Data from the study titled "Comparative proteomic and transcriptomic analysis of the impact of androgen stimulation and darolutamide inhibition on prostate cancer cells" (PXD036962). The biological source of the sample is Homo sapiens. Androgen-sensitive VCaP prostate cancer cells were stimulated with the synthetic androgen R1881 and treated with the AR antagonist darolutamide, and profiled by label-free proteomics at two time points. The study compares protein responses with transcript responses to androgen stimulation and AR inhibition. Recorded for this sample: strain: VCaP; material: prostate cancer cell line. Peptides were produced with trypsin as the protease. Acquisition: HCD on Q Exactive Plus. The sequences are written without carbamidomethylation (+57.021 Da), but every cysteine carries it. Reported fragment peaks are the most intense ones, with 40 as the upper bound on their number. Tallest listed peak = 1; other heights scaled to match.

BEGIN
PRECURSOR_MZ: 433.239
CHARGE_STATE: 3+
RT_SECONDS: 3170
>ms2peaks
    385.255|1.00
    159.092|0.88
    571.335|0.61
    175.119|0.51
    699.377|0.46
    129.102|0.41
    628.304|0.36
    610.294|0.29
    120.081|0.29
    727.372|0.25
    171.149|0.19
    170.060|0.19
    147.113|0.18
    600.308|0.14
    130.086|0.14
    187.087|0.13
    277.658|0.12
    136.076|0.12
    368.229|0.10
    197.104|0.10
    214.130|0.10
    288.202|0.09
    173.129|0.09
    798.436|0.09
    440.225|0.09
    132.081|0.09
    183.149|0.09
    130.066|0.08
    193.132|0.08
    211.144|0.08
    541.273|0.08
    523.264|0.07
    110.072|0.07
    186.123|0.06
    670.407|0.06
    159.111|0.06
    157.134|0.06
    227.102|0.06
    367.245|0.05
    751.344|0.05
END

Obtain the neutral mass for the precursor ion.
1296.695 Da, which is the difference m/z − 1.00728 multiplied by 3.

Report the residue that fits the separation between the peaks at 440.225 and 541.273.
The peaks are 101.048 apart, matching threonine (T) with residue mass 101.048.

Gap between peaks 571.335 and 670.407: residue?
Gap: 99.072 | Match: valine (V) | Residue mass: 99.068

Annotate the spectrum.
y1 at 175.119; y2 at 288.202; y3 at 385.255; y3++ at 193.132; y4 at 571.335; y5 at 670.407; b2 at 214.130; b4 at 440.225; b5 at 541.273; b6 at 628.304; b7 at 727.372; y3-H2O at 367.245; y3-NH3 at 368.229; y4-NH3++ at 277.658; b2-NH3 at 197.104; b5-H2O at 523.264; b6-H2O at 610.294; a6 at 600.308; a7 at 699.377; PL-CO internal at 183.149; PL internal at 211.144; PE internal at 227.102; W immonium at 159.092

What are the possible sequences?
GRPETSVWPLR (prob. 0.99)